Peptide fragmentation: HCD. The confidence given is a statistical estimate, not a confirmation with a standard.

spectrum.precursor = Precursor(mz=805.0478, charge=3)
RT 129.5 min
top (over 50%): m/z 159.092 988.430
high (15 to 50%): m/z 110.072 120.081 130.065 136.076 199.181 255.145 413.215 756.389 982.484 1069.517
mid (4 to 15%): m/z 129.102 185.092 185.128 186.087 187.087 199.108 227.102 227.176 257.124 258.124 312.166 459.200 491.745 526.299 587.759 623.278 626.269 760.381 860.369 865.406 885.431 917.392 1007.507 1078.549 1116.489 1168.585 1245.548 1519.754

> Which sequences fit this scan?
C(cam)LQHSYAGAWAVSPETELTGHV
Estimated probability: 99%

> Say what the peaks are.
Imm-W 159.092; b9 988.430; y9 982.484; y10 1069.517; Imm-Y 136.076; Imm-H 110.072; y2 255.145; y4 413.215; y7 756.389; b8 917.392; y3 312.166; b7 860.369; y9²⁺ 491.745; y5 526.299; b10²⁺ 587.759; internal PE 227.102; b11 1245.548; b11²⁺ 623.278; b5 626.269; y11 1168.585; internal PE-CO 199.108; y8 885.431; internal AW 258.124; b8²⁺ 459.200; internal SP 185.092

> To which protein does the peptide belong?
ICOS ligand (ICOSLG, O75144), residues 281 to 302.

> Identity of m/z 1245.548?
Assignment for m/z 1245.548: b11, i.e. the first 11 residues (CLQHSYAGAWA), charge 1+.